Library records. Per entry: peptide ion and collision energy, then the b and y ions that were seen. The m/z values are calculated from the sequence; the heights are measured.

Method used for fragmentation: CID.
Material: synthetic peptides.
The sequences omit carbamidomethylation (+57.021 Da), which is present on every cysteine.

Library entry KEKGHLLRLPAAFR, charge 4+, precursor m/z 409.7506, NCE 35
129.418	53	b3+++
148.425	1	b4+++
175.119	77	y1
193.624	3	b3++
194.112	3	b5+++
197.116	19	y3++
222.134	13	b4++
258.145	22	b2
277.505	14	y7+++
281.161	100	y5++
290.664	56	b5++
315.199	15	y8+++
321.535	28	b8+++
322.187	67	y2
347.206	59	b6++
352.894	153	y9+++
359.229	31	b9+++
386.240	104	b3
391.580	47	b10+++
393.224	193	y3
398.580	228	y10+++
403.748	348	b7++
415.753	73	y7++
417.588	75	y11+++
438.938	24	b12+++
443.261	41	b4
460.286	432	y12+++
464.262	101	y4
472.295	782	y8++
487.961	51	b13+++
503.300	858	y13+++
528.837	999	y9++
538.340	7	b9++
561.314	94	y5
580.320	47	b5
597.367	54	y10++
622.385	12	b11++
625.878	167	y11++
657.904	14	b12++
674.398	15	y6
731.438	3	b13++
754.446	1	y13++
806.488	1	b7
830.500	1	y7
943.584	2	y8

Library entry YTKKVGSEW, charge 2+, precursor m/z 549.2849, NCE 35
205.097	229	y1
261.158	1	b4++
265.118	247	b2
334.140	38	y2
339.203	9	b6++
353.182	3	y6++
382.719	12	b7++
393.213	59	b3
417.229	498	y7++
421.172	40	y3
447.240	420	b8++
467.753	762	y8++
478.193	78	y4
521.308	179	b4
577.262	167	y5
620.377	246	b5
677.398	91	b6
705.357	708	y6
764.430	100	b7
833.452	999	y7
893.473	380	b8
934.499	154	y8

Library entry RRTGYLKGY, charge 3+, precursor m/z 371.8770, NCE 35
157.108	11	b2++
182.081	188	y1
184.102	1	y3++
207.632	8	b3++
236.143	6	b4++
239.103	192	y2
240.644	4	y4++
313.210	4	b2
317.675	236	b5++
322.176	15	y5++
350.687	67	y6++
367.198	7	y3
374.217	27	b6++
401.211	3	y7++
414.257	3	b3
438.264	999	b7++
466.775	275	b8++
471.279	3	b4
479.261	5	y8++
480.282	64	y4
634.342	8	b5
643.345	9	y5
700.366	6	y6
747.426	6	b6
801.414	3	y7

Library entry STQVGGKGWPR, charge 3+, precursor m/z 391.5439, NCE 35
136.589	1	y2++
175.119	3	y1
189.087	106	b2
258.140	11	y4++
272.172	40	y2
317.146	31	b3
322.187	4	y5++
350.698	35	y6++
358.190	4	b8++
379.209	293	y7++
416.214	52	b4
428.743	303	y8++
451.230	14	b9++
458.251	9	y3
473.235	9	b5
492.772	999	y9++
499.756	1	b10++
515.273	36	y4
530.257	4	b6
543.296	34	y10++
643.367	1	y5
658.352	2	b7
700.389	1	y6
715.373	1	b8
757.410	4	y7
856.479	1	y8
901.453	1	b9

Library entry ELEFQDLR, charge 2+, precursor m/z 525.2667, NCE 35
175.119	184	y1
243.134	75	b2
266.148	3	y4++
288.203	525	y2
339.682	108	y5++
372.177	72	b3
403.230	999	y3
404.203	332	y6++
460.745	11	y7++
519.245	4	b4
531.289	522	y4
647.304	27	b5
678.357	767	y5
762.330	113	b6
807.400	298	y6
875.415	19	b7
920.484	2	y7

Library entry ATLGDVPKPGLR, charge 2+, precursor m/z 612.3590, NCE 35
173.092	1	b2
175.119	5	y1
286.176	60	b3
288.203	3	y2
334.216	26	y6++
343.198	17	b4
345.224	10	y3
383.750	48	y7++
440.250	73	b9++
441.264	36	y8++
442.277	256	y4
458.225	92	b5
469.775	167	y9++
525.303	5	b11++
526.317	355	y10++
557.293	97	b6
570.372	29	y5
576.840	72	y11++
654.346	3	b7
667.425	999	y6
766.493	208	y7
782.441	10	b8
879.493	3	b9
881.520	56	y8
936.515	1	b10
938.542	128	y9
1049.599	16	b11
1051.626	37	y10
1152.674	1	y11

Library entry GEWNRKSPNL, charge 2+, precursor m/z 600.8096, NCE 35
187.071	28	b2
246.145	80	y2
322.151	2	b5++
343.198	521	y3
357.716	5	y6++
373.151	11	b3
386.198	9	b6++
414.738	31	y7++
430.230	246	y4
478.241	80	b8++
487.194	79	b4
507.778	999	y8++
535.262	712	b9++
558.325	78	y5
572.299	40	y9++
643.295	124	b5
714.426	43	y6
771.390	707	b6
828.469	116	y7
858.422	721	b7
955.474	12	b8
1014.548	42	y8
1069.517	5	b9

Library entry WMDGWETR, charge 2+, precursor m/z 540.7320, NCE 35
175.119	24	y1
276.167	130	y2
318.127	157	b2
324.659	1	y5++
382.172	1	y6++
405.209	281	y3
433.154	58	b3
447.692	3	y7++
490.175	19	b4
591.289	49	y4
648.310	166	y5
676.255	30	b5
763.337	999	y6
805.297	44	b6
894.377	97	y7
906.345	6	b7

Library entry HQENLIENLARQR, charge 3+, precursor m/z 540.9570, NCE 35
152.092	1	y2++
175.119	27	y1
198.087	1	b3++
230.143	4	y3++
255.109	2	b4++
265.662	4	y4++
266.125	87	b2
303.178	22	y2
311.651	9	b5++
322.204	15	y5++
368.193	8	b6++
379.225	186	y6++
395.167	19	b3
432.714	7	b7++
443.746	45	y7++
459.279	13	y3
489.736	120	b8++
500.288	93	y8++
509.210	53	b4
546.278	5	b9++
556.830	37	y9++
581.796	8	b10++
613.852	146	y10++
622.294	72	b5
643.400	9	y5
659.847	42	b11++
678.373	735	y11++
723.876	67	b12++
735.378	52	b6
742.402	999	y12++
757.443	17	y6
864.421	47	b7
886.485	6	y7
978.464	17	b8
999.569	1	y8
1091.548	2	b9
1112.653	1	y9
1162.585	1	b10
1318.686	1	b11

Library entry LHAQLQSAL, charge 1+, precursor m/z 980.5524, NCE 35
322.187	29	b3
418.230	7	y4
450.246	101	b4
531.314	12	y5
563.330	212	b5
659.372	31	y6
691.389	403	b6
730.409	86	y7
778.421	279	b7
849.458	999	b8
867.468	72	y8